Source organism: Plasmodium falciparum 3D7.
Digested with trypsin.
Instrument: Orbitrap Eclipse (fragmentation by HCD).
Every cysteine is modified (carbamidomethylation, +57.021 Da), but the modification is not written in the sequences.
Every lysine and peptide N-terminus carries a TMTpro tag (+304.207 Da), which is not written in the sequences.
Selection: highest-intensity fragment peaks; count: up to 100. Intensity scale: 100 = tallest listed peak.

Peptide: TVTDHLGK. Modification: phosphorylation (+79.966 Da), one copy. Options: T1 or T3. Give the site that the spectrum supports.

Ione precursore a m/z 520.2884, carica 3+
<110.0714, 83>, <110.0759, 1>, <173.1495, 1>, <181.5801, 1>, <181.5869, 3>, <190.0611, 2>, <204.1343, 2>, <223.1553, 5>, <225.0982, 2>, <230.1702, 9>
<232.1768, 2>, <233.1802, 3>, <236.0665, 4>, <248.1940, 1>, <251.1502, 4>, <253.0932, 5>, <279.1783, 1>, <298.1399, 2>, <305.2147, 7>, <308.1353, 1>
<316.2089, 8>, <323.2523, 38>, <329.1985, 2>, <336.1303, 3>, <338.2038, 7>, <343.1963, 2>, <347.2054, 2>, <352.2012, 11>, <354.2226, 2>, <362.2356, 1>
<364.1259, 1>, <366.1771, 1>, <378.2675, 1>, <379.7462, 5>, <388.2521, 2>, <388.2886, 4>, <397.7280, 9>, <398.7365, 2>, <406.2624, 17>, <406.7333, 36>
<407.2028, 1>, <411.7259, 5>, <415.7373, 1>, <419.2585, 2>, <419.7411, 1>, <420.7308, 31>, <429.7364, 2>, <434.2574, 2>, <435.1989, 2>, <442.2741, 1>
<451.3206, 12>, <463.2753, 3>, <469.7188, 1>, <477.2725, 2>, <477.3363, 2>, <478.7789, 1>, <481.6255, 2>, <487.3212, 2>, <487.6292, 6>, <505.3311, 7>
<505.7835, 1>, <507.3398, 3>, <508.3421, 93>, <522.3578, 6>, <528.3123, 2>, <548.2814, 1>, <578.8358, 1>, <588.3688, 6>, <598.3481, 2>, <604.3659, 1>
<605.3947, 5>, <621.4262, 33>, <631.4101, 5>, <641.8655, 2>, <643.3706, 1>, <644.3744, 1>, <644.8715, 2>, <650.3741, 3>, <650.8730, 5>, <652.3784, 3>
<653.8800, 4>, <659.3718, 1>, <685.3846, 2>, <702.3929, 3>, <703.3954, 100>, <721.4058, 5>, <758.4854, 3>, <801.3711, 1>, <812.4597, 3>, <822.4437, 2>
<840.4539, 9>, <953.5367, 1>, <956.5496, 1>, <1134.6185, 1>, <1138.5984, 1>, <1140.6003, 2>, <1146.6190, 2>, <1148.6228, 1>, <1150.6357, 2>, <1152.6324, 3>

Checked against b1+ at 406.2624 and b2+ at 505.3311: T3 fits, no fit for T1. The modification resides on T3; written in full, TVT(+79.97)DHLGK.

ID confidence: 99%
Peak annotations: b4-H3PO4+ at 703.3954; y2+ at 508.3421; immonium H at 110.0714; y3+ at 621.4262; b5-H3PO4++ at 420.7308; b1+ at 406.2624; y1+ at 451.3206; b5-H3PO4+ at 840.4539; cleaved tag at 305.2147; b2+ at 505.3311; precursor-H3PO4+++ at 487.6292; b3-H3PO4+ at 588.3688; y4++ at 379.7462; int HL-CO at 223.1553; int DH at 253.0932; int HL at 251.1502; y4+ at 758.4854; int DH-CO at 225.0982; y7-H3PO4++ at 528.3123; b2-H2O+ at 487.3212; a2+ at 477.3363; b6-H3PO4++ at 477.2725; b7-H3PO4++ at 505.7835; a1+ at 378.2675; int DHL at 366.1771; b5++ at 469.7188; y6-H3PO4++ at 478.7789; b6-H3PO4+ at 953.5367; y6-H3PO4+ at 956.5496; b4+ at 801.3711